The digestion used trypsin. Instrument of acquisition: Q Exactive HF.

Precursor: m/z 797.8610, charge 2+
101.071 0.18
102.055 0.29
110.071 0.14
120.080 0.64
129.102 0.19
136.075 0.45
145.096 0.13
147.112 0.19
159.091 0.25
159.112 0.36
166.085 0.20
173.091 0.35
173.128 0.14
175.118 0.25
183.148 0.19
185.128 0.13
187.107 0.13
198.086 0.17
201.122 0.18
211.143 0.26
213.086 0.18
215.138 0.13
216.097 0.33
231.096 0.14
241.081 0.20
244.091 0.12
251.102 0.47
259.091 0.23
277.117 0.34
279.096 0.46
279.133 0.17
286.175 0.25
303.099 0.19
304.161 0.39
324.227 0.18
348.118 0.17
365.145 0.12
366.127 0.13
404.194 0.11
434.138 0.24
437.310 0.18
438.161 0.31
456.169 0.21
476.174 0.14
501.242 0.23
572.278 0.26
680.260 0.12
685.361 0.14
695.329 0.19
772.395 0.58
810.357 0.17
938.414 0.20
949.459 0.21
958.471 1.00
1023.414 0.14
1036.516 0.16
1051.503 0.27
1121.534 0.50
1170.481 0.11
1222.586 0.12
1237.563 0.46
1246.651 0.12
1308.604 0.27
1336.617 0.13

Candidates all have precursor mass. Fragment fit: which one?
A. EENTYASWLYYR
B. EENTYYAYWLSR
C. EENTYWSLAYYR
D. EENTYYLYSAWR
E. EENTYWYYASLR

C, which is EENTYWSLAYYR. In terms of matched b and y ions, the counts are 7 for A, 6 for B, 10 for C, 6 for D and 7 for E.

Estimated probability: 99%
Explained peaks:
102.055: a1
136.075: immonium Y
159.091: immonium W
175.118: y1
231.096: a2
241.081: b2-H2O
259.091: b2
456.169: b4-H2O
501.242: y3
572.278: y4
685.361: y5
772.395: y6
958.471: y7
1121.534: y8
1222.586: y9
1336.617: y10